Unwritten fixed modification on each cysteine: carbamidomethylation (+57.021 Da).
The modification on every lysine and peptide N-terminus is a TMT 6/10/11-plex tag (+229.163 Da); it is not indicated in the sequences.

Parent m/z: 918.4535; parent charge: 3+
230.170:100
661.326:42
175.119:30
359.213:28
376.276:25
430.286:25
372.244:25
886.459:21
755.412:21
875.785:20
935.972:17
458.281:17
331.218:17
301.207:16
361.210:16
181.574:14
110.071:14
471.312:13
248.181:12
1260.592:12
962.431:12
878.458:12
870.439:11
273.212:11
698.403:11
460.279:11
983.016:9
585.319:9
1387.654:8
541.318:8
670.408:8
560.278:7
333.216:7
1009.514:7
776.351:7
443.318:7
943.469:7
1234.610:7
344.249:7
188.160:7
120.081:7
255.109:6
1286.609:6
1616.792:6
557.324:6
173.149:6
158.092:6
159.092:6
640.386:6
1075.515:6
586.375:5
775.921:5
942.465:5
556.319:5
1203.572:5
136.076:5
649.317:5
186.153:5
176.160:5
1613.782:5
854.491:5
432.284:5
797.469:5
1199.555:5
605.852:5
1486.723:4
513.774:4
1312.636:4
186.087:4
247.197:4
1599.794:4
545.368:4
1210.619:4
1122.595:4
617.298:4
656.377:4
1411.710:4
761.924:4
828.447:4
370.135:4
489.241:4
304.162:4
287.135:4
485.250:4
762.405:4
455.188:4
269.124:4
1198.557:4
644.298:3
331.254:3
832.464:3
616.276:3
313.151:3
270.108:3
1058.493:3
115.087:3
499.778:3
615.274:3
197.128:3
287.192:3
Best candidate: EVM[Oxidation]VDDRLVTM[Oxidation]QIWDTAGQER (prob. 0.99)
Mods: oxidation on M3 and oxidation on M11 | Calculated mass: 2752.3363 Da | Error: +0.9 ppm | Share of listed intensity explained: 42% | Backbone bonds with an ion: 11 of 20 | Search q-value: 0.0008 | Residues the ladder does not order: M3-M11, G18-Q19
Peak assignments:
175.119: y(1)
304.162: y(2)
489.241: y(4)
560.278: y(5)
661.326: y(6)
776.351: y(7)
962.431: y(8)
1075.515: y(9)
1203.572: y(10)
359.213: b(1)
458.281: b(2)
158.092: y(1)-NH3
287.135: y(2)-NH3
644.298: y(6)-NH3
1058.493: y(9)-NH3
1286.609: y(11)-CH4SO
1387.654: y(12)-CH4SO
1486.723: y(13)-CH4SO
541.318: b(3)-CH4SO
640.386: b(4)-CH4SO
755.412: b(5)-CH4SO
870.439: b(6)-CH4SO
331.218: a(1)
430.286: a(2)
159.092: immonium W
230.170: tag ion

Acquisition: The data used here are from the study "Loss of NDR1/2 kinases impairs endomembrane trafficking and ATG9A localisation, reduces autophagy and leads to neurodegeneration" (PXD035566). Sample: Mus musculus. Sample details: strain: C57BL/6J background; material: hippocampus; time: postnatal day 20; extract: total proteome (phospho-enrichment flow-through), high-pH reversed-phase fraction; tmt mix: 5 control and 5 Ndr1/2 double knockout hippocampi; fraction: high-pH fraction 4. Peptides were produced with trypsin as the protease. Fragment spectra were generated by HCD and measured on Orbitrap Eclipse.